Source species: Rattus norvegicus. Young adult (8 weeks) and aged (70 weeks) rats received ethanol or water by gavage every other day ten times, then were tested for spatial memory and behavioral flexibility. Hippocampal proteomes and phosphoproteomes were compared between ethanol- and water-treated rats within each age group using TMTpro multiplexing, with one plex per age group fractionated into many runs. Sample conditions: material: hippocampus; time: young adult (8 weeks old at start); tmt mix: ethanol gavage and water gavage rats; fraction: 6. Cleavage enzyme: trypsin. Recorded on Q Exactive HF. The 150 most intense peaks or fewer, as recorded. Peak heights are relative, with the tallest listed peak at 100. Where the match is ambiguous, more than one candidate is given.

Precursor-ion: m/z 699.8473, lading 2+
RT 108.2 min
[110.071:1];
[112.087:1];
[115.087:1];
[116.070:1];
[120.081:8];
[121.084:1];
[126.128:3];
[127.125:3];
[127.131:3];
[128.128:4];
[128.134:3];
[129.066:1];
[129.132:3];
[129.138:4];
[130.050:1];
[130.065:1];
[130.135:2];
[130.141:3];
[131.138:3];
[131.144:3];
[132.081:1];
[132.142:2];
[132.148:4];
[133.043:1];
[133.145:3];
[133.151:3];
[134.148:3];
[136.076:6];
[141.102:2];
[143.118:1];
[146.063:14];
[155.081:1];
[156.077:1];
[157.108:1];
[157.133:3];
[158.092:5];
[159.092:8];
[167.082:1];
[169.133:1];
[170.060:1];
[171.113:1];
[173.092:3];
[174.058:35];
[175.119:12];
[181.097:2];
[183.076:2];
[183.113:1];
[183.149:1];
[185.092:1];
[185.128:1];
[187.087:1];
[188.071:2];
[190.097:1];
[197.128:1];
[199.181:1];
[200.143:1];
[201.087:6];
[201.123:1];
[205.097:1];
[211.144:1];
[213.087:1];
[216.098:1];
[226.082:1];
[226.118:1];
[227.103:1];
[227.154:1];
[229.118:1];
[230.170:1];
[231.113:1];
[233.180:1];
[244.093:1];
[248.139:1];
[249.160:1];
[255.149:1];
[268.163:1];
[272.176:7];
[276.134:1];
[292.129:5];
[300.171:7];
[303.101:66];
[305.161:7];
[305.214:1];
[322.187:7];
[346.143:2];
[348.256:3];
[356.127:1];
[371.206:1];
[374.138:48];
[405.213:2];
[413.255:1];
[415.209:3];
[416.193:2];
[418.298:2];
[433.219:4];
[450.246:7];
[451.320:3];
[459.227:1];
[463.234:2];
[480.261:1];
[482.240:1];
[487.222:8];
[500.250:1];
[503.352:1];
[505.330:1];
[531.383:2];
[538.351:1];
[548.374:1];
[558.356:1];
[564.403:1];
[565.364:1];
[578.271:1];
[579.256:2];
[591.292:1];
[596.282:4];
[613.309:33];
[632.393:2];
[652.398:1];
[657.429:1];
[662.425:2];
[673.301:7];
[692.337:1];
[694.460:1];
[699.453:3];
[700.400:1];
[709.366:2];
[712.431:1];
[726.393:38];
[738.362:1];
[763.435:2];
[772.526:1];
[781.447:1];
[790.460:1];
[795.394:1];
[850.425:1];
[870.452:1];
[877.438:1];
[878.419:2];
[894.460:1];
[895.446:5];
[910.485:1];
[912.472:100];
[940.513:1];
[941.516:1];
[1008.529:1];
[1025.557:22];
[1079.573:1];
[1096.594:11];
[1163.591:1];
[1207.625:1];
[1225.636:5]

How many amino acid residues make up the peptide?
Residues: 10.

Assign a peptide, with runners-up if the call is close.
[Acetyl]-MEAIWIYQFR
Match confidence: 0.99

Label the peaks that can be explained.
112.087 immonium R-NH3 | 120.081 immonium F | 121.084 immonium F isotope | 126.128 reporter | 127.125 reporter | 127.131 reporter | 128.128 reporter | 128.134 reporter | 129.132 reporter | 129.138 reporter | 130.135 reporter | 130.141 reporter | 131.138 reporter | 131.144 reporter | 132.142 reporter | 132.148 reporter | 133.145 reporter | 133.151 reporter | 134.148 reporter | 136.076 immonium Y | 146.063 a1 | 157.108 y1-H2O | 157.133 internal AI-CO | 158.092 y1-NH3 | 159.092 immonium W | 173.092 internal EA-CO | 174.058 b1 | 175.119 y1 | 183.076 internal EA-H2O | 185.128 internal AI | 201.087 internal EA | 248.139 internal QF-CO | 272.176 internal IW-CO | 276.134 internal QF | 292.129 internal YQ | 300.171 internal IW | 303.101 b2 | 305.161 y2-NH3 | 322.187 y2 | 346.143 a3 | 356.127 b3-H2O | 371.206 internal AIW | 374.138 b3 | 405.213 internal IYQ | 413.255 internal IWI | 433.219 y3-NH3 | 450.246 y3 | 459.227 a4 | 463.234 internal WIY | 487.222 b4 | 500.250 internal EAIW | 591.292 internal WIYQ | 596.282 y4-NH3 | 613.309 y4 | 673.301 b5 | 709.366 y5-NH3 | 726.393 y5 | 895.446 y6-NH3 | 912.472 y6 | 1008.529 y7-NH3 | 1025.557 y7 | 1079.573 y8-NH3 | 1096.594 y8 | 1207.625 y9-H2O | 1225.636 y9

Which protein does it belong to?
small monomeric GTPase (Rab39a, D3ZZP2), residues 1 to 10.